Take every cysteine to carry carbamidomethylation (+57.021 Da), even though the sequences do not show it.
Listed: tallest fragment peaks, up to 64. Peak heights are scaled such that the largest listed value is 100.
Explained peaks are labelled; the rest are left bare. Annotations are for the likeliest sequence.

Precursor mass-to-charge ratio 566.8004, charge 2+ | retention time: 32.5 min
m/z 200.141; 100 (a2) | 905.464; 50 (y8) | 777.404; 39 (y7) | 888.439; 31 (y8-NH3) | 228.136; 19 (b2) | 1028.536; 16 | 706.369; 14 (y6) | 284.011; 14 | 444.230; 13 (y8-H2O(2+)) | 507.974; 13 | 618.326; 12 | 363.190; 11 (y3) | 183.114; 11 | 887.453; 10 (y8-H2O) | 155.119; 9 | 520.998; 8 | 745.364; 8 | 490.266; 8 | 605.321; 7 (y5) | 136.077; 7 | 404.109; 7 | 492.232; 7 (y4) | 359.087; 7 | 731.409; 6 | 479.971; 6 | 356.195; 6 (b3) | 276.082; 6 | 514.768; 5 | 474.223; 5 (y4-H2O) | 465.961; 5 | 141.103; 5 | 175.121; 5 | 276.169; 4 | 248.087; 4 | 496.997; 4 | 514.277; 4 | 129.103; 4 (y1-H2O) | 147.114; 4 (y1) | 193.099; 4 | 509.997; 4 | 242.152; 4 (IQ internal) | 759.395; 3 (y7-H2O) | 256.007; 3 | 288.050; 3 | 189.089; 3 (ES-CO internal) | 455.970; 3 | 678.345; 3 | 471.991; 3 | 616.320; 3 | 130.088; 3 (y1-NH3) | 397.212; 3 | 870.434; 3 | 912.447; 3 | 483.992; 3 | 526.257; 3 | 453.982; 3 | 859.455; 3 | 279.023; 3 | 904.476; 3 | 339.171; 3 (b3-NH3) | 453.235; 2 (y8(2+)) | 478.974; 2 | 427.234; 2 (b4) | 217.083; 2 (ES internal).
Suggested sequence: NIQATLESQ(deam)K
Confidence: firm, 99%
Calculated monoisotopic mass: 1131.5772 Da
Intensity explained: 60%
Protein match: Tumor necrosis factor alpha-induced protein 3 (TNFAIP3, P21580)
Organism: Homo sapiens
Precursor neutral mass: 1131.586 Da
Order not fixed by the main ion series: N1-I2, S8-Q9

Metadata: The sample under study is from Homo sapiens. Peptides were produced with trypsin as the protease. Fragmented by HCD.